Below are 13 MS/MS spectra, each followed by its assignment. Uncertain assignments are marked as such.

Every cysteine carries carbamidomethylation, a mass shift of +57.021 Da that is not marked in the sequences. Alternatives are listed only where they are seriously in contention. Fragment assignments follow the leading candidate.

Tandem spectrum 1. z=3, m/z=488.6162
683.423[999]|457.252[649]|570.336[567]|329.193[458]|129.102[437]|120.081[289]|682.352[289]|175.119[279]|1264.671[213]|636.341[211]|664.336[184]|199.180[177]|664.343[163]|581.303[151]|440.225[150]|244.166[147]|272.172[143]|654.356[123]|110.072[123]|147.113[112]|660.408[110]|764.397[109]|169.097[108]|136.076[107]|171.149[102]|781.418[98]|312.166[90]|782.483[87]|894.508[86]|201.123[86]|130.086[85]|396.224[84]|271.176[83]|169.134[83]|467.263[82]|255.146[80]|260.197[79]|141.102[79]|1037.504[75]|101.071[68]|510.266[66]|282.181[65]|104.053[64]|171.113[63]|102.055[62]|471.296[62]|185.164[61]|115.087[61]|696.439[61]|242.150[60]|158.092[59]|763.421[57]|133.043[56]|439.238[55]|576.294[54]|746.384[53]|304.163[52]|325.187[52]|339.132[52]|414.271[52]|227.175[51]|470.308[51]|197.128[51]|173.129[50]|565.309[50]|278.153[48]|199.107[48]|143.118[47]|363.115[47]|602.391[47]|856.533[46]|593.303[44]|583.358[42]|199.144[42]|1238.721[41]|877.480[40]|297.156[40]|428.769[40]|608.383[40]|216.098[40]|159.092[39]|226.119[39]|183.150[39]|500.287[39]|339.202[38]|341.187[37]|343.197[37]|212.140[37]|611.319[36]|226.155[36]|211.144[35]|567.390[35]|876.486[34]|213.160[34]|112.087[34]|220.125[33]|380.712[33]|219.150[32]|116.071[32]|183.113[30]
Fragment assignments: 101.07 [immonium Q] | 112.09 [immonium R-17] | 141.10 [a2] | 143.12 [int(LG-28)] | 158.09 [y1-17] | 169.10 [b2] | 171.11 [int(LG)] | 173.13 [int(TV-28)] | 175.12 [y1] | 183.11 [int(TV-18)] | 183.15 [int(PL-28)] | 185.16 [int(VL-28)] | 199.18 [int(LL-28)] | 201.12 [int(TV)] | 211.14 [int(PL)] | 213.16 [int(VL)] | 216.10 [int(NT)] | 227.18 [int(LL)] | 242.15 [int(LQ)] | 255.15 [y2-17] | 272.17 [y2] | 282.18 [b3] | 312.17 [y3-17] | 329.19 [y3] | 339.20 [b4] | 396.22 [int(PLGQ)] | 439.24 [y4-18] | 440.23 [y4-17] | 457.25 [y4] | 467.26 [b5] | 510.27 [int(PLGQN)] | 570.34 [y5] | 581.30 [b6] | 611.32 [int(PLGQNT)] | 654.36 [a7] | 664.34 [b7-18] | 682.35 [b7] | 683.42 [y6] | 764.40 [b8-17] | 781.42 [b8] | 782.48 [y7] | 876.49 [b9-18] | 877.48 [b9-17] | 894.51 [b9]
Possible peptides:
- APLGQNTVLLQGPR (prob. 0.99)

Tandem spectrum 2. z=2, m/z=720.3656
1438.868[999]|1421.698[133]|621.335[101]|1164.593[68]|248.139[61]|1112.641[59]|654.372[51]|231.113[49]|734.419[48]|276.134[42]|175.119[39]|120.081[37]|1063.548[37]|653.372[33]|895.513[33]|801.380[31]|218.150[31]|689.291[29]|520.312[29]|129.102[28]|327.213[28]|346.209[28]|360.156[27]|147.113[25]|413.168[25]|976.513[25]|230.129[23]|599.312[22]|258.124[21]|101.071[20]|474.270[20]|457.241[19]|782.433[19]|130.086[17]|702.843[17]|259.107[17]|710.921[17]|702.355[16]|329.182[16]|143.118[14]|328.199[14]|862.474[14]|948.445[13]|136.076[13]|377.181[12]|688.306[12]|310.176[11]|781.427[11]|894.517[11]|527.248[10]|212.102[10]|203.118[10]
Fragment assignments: 101.07 [a1] | 120.08 [immonium F] | 129.10 [y1-18] | 130.09 [y1-17] | 147.11 [y1] | 218.15 [y2] | 248.14 [a2] | 258.12 [b2-18] | 259.11 [b2-17] | 276.13 [b2] | 328.20 [y3-18] | 329.18 [y3-17] | 346.21 [y3] | 360.16 [b3-17] | 377.18 [b3] | 457.24 [y4-17] | 474.27 [y4] | 621.34 [y5] | 688.31 [b6-18] | 689.29 [b6-17] | 734.42 [y6] | 801.38 [b7-18] | 862.47 [y7] | 976.51 [y8] | 1063.55 [y9] | 1164.59 [y10]
Possible peptides:
- QFTSNQIFQQAK (prob. 0.99)

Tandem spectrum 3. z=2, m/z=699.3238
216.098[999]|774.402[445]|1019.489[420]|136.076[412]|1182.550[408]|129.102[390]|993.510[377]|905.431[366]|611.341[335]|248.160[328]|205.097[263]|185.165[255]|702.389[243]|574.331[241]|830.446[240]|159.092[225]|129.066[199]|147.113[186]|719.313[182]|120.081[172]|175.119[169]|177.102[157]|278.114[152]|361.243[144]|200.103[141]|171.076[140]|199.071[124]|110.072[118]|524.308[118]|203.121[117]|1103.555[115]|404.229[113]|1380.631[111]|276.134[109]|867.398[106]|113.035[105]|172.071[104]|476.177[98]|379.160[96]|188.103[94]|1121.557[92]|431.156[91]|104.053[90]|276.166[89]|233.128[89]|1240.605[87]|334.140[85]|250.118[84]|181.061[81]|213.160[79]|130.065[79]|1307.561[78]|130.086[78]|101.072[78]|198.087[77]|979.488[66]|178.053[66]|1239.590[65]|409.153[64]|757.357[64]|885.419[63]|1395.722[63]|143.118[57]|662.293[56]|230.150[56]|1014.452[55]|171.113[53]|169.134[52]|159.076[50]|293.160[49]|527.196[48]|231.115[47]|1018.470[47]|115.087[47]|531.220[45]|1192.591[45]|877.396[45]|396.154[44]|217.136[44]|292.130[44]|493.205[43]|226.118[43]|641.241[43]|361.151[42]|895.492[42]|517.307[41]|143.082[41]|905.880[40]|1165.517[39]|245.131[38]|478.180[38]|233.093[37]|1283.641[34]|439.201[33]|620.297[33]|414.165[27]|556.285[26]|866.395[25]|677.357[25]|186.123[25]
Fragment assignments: 104.05 [immonium M] | 129.10 [y1-18] | 130.09 [y1-17] | 136.08 [immonium Y] | 147.11 [y1] | 188.10 [a2] | 198.09 [b2-18] | 199.07 [b2-17] | 216.10 [b2] | 230.15 [y2-18] | 248.16 [y2] | 250.12 [int(NY-28)] | 278.11 [int(NY)] | 361.15 [b3-18] | 361.24 [y3] | 379.16 [b3] | 396.15 [int(YSY-18)] | 409.15 [int(YNM)] | 414.17 [int(YSY)] | 476.18 [b4-17] | 493.21 [b4] | 524.31 [y4] | 611.34 [y5] | 774.40 [y6] | 905.43 [y7] | 1019.49 [y8] | 1165.52 [y9-17] | 1182.55 [y9]
Possible peptides:
- TNYNMYSYITK (prob. 0.99)

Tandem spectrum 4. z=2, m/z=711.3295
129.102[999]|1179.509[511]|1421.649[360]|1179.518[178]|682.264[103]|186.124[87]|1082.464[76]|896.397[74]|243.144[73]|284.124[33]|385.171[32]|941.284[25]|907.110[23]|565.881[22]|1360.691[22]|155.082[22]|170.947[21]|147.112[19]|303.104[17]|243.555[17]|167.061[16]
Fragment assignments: 129.10 [y1-18] | 147.11 [y1] | 243.14 [b3] | 284.12 [int(PGE)] | 385.17 [int(PGET)] | 682.26 [y5] | 896.40 [y7] | 1082.46 [y9] | 1179.51 [y10] | 1421.65 [p]
Possible peptides:
- GGKPGETICQCSK (prob. 0.90)

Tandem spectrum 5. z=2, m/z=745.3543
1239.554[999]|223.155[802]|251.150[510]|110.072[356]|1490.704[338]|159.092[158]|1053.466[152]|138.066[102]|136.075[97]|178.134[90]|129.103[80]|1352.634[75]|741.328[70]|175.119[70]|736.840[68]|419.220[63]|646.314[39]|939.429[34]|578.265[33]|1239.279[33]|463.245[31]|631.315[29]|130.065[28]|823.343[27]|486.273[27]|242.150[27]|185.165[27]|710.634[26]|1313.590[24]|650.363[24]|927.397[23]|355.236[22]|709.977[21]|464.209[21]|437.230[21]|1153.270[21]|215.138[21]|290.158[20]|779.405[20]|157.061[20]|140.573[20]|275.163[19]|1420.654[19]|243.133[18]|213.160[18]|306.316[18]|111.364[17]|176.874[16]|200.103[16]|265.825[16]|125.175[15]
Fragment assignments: 110.07 [immonium H] | 136.08 [immonium Y] | 159.09 [immonium W] | 175.12 [y1] | 223.16 [a2] | 242.15 [int(QI)] | 251.15 [b2] | 419.22 [b3-18] | 437.23 [b3] | 650.36 [y5] | 736.84 [p-17(2+)] | 779.41 [y6] | 939.43 [y7] | 1053.47 [y8] | 1239.55 [y9] | 1352.63 [y10]
Possible peptides:
- HIWNCEYQIAR (prob. 0.99)

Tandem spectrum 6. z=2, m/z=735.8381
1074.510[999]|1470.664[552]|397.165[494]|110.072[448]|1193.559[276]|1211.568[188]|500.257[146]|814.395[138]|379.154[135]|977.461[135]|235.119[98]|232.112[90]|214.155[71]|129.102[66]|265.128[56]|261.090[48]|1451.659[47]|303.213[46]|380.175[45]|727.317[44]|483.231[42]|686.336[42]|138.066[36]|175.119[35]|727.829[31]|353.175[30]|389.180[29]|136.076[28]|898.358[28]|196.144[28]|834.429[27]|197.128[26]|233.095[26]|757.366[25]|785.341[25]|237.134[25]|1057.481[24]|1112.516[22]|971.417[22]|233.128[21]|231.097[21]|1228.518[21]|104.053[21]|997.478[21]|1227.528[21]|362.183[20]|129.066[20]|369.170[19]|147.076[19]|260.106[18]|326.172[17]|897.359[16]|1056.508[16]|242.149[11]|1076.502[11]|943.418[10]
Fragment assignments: 104.05 [immonium M] | 110.07 [immonium H] | 129.10 [y1-18] | 136.08 [immonium Y] | 197.13 [int(PV)] | 379.15 [b4-18] | 397.17 [b4] | 727.32 [p-17(2+)] | 977.46 [y8] | 1056.51 [y9-18] | 1057.48 [y9-17] | 1074.51 [y9] | 1470.66 [p]
Possible peptides:
- (pyro)-QTPSPVNYMHADK (prob. 0.60)

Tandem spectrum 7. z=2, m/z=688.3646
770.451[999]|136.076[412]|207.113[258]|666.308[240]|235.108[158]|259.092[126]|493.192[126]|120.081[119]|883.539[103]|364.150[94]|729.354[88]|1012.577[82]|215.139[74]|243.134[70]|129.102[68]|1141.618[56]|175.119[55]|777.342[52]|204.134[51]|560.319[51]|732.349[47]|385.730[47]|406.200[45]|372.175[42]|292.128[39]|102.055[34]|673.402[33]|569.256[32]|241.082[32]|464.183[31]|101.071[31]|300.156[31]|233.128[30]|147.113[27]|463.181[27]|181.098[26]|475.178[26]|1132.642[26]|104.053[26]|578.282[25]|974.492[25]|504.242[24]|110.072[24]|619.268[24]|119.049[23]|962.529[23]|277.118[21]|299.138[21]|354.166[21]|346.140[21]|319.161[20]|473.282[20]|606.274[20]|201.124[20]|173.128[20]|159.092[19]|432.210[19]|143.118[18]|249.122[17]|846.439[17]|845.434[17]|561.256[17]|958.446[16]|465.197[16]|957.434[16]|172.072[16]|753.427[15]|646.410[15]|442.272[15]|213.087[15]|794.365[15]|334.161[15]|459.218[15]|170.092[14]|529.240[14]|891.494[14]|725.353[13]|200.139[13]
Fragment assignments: 102.06 [immonium E] | 120.08 [immonium F] | 173.13 [int(LS-28)] | 175.12 [y1] | 201.12 [int(LS)] | 207.11 [a2] | 215.14 [int(EL-28)] | 235.11 [b2] | 241.08 [int(EE-18)] | 243.13 [int(EL)] | 249.12 [int(FE-28)] | 259.09 [int(EE)] | 277.12 [int(FE)] | 346.14 [b3-18] | 354.17 [int(EEL-18)] | 364.15 [b3] | 372.18 [int(EEL)] | 385.73 [y7(2+)] | 442.27 [y8(2+)] | 465.20 [a4] | 473.28 [y4] | 475.18 [b4-18] | 493.19 [b4] | 560.32 [y5] | 578.28 [a5] | 606.27 [b5] | 673.40 [y6] | 753.43 [y7-17] | 770.45 [y7] | 883.54 [y8] | 974.49 [b9] | 1012.58 [y9] | 1141.62 [y10]
Possible peptides:
- SFEELPLSANLR (prob. 0.99)

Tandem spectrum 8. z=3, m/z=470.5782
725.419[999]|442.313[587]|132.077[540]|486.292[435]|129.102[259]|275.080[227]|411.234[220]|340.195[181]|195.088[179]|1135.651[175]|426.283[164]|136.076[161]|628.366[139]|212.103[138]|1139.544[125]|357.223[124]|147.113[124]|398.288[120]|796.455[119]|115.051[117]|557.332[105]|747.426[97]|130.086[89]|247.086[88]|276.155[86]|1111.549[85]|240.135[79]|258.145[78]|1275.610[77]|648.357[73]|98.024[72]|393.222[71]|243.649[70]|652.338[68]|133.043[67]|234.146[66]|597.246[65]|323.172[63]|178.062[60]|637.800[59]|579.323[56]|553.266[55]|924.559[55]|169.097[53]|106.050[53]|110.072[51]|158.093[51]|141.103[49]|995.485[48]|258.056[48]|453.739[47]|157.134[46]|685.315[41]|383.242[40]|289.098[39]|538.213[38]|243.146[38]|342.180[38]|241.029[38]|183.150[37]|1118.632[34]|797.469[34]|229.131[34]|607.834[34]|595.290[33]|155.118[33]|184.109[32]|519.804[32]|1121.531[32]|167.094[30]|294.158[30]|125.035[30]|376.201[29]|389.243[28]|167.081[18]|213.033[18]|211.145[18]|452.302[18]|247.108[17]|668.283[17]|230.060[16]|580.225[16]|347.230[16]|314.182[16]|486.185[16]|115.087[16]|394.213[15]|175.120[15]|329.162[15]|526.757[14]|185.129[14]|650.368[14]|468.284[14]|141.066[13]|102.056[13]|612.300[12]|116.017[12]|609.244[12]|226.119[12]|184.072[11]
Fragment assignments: 102.06 [immonium E] | 129.10 [y1-18] | 130.09 [y1-17] | 133.04 [immonium C(cam)] | 147.11 [y1] | 240.14 [int(APA)] | 243.65 [y4(2+)] | 247.09 [a2] | 258.06 [b2-17] | 258.15 [y2-18] | 275.08 [b2] | 276.16 [y2] | 314.18 [int(NKA)] | 389.24 [y3] | 411.23 [int(PNKA)] | 468.28 [y4-18] | 486.29 [y4] | 519.80 [y10(2+)] | 557.33 [y5] | 579.32 [int(PNKAPA)] | 597.25 [b5-17] | 628.37 [y6] | 668.28 [b6-17] | 685.32 [b6] | 725.42 [y7] | 796.46 [y8] | 924.56 [y9] | 1118.63 [y11-17] | 1135.65 [y11]
Possible peptides:
- NCPNKAPAAPLEK (prob. 0.99)

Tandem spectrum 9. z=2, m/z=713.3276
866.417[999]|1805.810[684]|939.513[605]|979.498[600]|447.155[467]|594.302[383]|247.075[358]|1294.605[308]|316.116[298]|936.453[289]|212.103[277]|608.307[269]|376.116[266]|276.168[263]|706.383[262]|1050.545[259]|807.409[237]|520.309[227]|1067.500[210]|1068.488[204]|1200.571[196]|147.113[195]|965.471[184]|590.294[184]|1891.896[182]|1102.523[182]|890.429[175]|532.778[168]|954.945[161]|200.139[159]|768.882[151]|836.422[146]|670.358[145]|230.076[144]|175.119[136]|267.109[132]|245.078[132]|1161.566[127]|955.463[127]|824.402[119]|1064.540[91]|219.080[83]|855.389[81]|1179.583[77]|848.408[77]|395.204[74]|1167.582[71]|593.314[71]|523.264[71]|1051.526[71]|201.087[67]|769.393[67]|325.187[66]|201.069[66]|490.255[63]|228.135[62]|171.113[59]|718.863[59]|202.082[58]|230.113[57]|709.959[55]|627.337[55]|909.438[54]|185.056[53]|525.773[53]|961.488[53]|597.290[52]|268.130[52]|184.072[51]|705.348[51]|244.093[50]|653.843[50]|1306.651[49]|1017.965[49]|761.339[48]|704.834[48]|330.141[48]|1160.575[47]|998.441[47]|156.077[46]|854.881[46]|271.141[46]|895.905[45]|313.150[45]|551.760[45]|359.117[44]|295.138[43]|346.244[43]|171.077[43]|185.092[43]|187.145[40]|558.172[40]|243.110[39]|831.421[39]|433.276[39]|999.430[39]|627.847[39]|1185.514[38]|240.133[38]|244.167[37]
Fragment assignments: 147.11 [y1] | 219.08 [a2] | 247.08 [b2] | 316.12 [int(DEA)] | 346.24 [y3] | 376.12 [b3] | 433.28 [y4] | 447.16 [b4] | 490.26 [y8(2+)] | 520.31 [y5] | 525.77 [y9(2+)] | 590.29 [y10(2+)] | 706.38 [y6] | 848.41 [y7-18] | 866.42 [y7] | 961.49 [y8-18] | 979.50 [y8] | 1050.55 [y9] | 1161.57 [y10-18] | 1179.58 [y10] | 1294.61 [y11]
Possible peptides:
- MDEAICWSSAKK (prob. 0.99)

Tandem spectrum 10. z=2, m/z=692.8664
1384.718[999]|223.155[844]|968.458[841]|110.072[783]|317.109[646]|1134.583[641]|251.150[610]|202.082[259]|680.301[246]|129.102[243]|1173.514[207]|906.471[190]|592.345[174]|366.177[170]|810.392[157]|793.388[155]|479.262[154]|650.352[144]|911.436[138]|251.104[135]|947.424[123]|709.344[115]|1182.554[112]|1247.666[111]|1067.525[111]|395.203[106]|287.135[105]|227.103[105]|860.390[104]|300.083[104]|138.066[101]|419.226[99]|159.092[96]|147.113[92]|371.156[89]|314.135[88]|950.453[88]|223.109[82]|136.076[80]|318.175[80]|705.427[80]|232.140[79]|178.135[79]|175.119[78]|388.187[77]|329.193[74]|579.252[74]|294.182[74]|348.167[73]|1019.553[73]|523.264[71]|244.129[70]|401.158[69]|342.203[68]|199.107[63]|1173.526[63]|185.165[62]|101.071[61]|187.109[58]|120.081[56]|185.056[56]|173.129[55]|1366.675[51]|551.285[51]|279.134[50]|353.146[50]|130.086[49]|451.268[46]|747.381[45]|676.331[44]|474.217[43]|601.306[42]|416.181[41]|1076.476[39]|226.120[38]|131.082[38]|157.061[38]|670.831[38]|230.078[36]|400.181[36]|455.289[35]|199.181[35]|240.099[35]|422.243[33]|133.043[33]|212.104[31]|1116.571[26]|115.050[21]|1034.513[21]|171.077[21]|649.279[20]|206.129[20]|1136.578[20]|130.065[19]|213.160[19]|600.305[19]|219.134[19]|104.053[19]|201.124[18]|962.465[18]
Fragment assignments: 110.07 [immonium H] | 129.10 [y1-18] | 130.09 [y1-17] | 133.04 [immonium C(cam)] | 147.11 [y1] | 223.16 [a2] | 244.13 [y2-17] | 251.15 [b2] | 318.18 [y3] | 342.20 [int(IDI)] | 348.17 [b3-18] | 366.18 [b3] | 388.19 [y7-18(2+)] | 419.23 [y4] | 451.27 [a4] | 455.29 [int(IDIL)] | 479.26 [b4] | 579.25 [y5] | 592.35 [b5] | 680.30 [y6] | 705.43 [b6] | 793.39 [y7] | 906.47 [y8] | 1019.55 [y9] | 1116.57 [y10-18] | 1134.58 [y10] | 1247.67 [y11] | 1384.72 [p]
Possible peptides:
- HIDILITCTGNK (prob. 0.99)

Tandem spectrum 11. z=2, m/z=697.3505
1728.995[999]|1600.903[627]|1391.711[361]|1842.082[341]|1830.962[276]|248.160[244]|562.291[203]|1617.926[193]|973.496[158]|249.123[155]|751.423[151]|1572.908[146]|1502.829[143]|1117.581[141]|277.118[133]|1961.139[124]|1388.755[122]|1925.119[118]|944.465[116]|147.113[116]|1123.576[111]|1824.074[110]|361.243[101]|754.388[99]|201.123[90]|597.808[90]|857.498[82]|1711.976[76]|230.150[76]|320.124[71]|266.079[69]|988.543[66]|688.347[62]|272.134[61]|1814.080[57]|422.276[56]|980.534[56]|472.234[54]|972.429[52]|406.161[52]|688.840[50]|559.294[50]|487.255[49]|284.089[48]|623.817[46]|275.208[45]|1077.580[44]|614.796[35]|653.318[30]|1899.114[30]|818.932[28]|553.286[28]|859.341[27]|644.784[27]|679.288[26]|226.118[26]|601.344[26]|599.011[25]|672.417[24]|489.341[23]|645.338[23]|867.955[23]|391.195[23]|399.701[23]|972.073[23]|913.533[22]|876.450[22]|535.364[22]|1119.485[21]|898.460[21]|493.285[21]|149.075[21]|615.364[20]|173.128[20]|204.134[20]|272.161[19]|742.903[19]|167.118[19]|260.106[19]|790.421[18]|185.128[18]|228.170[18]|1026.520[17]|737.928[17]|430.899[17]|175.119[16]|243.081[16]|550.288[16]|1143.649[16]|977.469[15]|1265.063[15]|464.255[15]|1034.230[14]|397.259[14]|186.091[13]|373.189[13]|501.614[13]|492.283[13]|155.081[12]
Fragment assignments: 147.11 [y1] | 249.12 [a2] | 275.21 [y2] | 277.12 [b2] | 406.16 [b3] | 422.28 [y3] | 535.36 [y4] | 550.29 [y9-18(2+)] | 559.29 [y9(2+)] | 623.82 [y10(2+)] | 672.42 [y5] | 688.35 [p-18(2+)] | 688.84 [p-17(2+)] | 857.50 [y7] | 859.34 [b7] | 972.43 [b8] | 988.54 [y8] | 1117.58 [y9] | 1119.49 [b9]
Possible peptides:
- FEEMNAHLFKK (prob. 0.99)

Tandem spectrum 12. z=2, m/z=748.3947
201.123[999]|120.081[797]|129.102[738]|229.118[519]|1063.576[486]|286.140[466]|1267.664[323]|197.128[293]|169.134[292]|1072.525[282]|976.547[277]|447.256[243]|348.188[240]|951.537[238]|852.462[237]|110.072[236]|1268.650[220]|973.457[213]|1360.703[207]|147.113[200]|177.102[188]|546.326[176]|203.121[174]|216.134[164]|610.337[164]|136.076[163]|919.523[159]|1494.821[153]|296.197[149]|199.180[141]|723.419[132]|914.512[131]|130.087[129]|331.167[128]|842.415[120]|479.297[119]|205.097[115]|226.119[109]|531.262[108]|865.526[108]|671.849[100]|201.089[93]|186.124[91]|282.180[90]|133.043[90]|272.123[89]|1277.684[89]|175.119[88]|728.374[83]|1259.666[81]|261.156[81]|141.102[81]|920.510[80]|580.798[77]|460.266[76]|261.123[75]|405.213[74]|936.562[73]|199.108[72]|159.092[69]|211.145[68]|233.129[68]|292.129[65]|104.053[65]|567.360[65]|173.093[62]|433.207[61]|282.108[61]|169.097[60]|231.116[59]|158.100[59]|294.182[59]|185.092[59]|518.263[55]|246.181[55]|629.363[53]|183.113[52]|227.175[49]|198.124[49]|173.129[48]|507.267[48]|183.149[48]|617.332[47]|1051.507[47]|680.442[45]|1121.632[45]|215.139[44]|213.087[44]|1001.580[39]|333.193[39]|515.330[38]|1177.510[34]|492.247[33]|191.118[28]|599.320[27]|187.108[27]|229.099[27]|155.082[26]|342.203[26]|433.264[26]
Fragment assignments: 120.08 [immonium F] | 129.10 [y1-18] | 130.09 [y1-17] | 136.08 [immonium Y] | 147.11 [y1] | 201.12 [a2] | 229.12 [b2] | 261.16 [y2] | 286.14 [b3] | 292.13 [int(GFS)] | 348.19 [y3] | 405.21 [a4] | 433.21 [b4] | 447.26 [y4] | 460.27 [y8(2+)] | 546.33 [y5] | 919.52 [y8] | 976.55 [y9] | 1063.58 [y10] | 1267.66 [y12]
Possible peptides:
- DIGFSGPYLVVSNK (prob. 0.99)

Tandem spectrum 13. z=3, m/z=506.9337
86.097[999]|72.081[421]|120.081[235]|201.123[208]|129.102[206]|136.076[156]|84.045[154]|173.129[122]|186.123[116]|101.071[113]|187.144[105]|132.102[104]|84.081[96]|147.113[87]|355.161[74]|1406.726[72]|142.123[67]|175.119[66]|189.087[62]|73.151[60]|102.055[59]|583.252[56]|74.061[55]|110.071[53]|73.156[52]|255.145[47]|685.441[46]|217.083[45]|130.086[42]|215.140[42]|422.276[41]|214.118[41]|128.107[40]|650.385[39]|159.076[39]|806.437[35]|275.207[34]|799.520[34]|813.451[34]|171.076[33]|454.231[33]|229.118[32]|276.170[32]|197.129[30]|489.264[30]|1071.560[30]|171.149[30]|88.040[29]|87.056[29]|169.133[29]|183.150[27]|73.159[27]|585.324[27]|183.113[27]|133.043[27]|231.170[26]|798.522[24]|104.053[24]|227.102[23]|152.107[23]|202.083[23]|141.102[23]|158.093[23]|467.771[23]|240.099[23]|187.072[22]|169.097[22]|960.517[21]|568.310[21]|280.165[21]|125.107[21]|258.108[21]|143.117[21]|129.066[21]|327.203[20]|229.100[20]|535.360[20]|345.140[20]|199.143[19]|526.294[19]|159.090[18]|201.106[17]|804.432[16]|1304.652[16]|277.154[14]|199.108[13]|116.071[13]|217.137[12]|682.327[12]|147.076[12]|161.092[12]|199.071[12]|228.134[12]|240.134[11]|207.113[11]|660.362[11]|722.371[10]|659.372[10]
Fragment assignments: 74.06 [y1(2+)] | 84.05 [immonium E-18] | 84.08 [immonium K-17] | 86.10 [immonium L/I] | 88.04 [immonium D] | 101.07 [immonium Q] | 102.06 [immonium E] | 120.08 [immonium F] | 129.10 [y1-18] | 130.09 [y1-17] | 136.08 [immonium Y] | 147.11 [y1] | 187.14 [a2] | 197.13 [b2-18] | 215.14 [b2] | 275.21 [y2] | 345.14 [int(SEQ)] | 422.28 [y3] | 535.36 [y4] | 650.39 [y5] | 813.45 [y6] | 960.52 [y7] | 1071.56 [y8-17] | 1304.65 [y10]
Possible peptides:
- LTSEQFYDIFKK (prob. 0.99)

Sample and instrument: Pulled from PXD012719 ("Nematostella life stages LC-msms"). Origin (species): Nematostella vectensis. Cleaved with trypsin. The data come from Q Exactive. Fragments with a clear isotope pattern were recalculated as singly charged ions.